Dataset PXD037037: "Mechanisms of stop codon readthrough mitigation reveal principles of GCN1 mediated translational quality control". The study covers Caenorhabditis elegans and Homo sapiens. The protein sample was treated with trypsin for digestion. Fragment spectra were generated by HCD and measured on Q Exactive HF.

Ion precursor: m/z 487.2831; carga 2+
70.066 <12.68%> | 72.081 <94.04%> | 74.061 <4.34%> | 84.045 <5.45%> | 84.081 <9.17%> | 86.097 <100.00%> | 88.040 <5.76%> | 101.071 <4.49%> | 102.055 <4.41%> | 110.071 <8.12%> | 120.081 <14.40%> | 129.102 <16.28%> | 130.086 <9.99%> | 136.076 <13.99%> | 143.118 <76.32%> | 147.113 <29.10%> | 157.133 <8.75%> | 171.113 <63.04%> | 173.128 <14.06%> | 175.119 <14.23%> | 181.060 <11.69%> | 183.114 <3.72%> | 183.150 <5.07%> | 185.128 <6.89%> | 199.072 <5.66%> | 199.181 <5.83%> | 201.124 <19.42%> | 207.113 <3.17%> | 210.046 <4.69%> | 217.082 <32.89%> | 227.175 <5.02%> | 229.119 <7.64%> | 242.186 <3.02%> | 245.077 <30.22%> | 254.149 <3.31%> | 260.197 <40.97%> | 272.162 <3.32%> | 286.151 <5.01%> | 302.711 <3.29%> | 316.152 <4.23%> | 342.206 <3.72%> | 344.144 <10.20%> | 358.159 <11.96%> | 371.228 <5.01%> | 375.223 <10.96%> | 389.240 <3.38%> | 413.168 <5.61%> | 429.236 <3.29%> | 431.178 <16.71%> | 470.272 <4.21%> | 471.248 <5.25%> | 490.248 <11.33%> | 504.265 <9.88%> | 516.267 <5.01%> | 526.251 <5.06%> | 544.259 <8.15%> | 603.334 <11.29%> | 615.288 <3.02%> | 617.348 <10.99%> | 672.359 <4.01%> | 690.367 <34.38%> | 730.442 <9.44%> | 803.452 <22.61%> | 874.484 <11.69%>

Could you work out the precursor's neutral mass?
972.552 Da, calculated as (m/z − 1.00728) × 2.

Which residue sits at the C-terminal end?
Lysine (K)

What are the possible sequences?
VALSIDDLK, probability 99%

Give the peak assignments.
147.113 [y_1+]; 260.197 [y_2+]; 375.223 [y_3+]; 490.248 [y_4+]; 603.334 [y_5+]; 690.367 [y_6+]; 803.452 [y_7+]; 874.484 [y_8+]; 171.113 [b_2+]; 371.228 [b_4+]; 129.102 [y_1-H2O+]; 130.086 [y_1-NH3+]; 242.186 [y_2-H2O+]; 672.359 [y_6-H2O+]; 429.236 [y_8-NH3++]; 143.118 [a_2+]; 157.133 [AL-CO internal]; 173.128 [LS-CO internal]; 183.114 [LS-H2O internal]; 185.128 [AL internal]; 201.124 [LS internal]; 229.119 [ID internal]; 254.149 [ALS-H2O internal]; 272.162 [ALS internal]; 316.152 [SID internal]; 344.144 [IDD internal]; 431.178 [SIDD internal]; 72.081 [immonium V]; 84.081 [immonium K-NH3]; 86.097 [immonium L/I]; 88.040 [immonium D]

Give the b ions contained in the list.
b2 and b4.

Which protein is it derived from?
Endoplasmic reticulum junction formation protein lunapark-1 (lnp-1, Q17667, Caenorhabditis elegans), residues 18 to 26.

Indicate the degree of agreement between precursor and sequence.
m/z (calc) = 487.2819; error = +2.6 ppm.

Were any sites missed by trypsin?
Zero.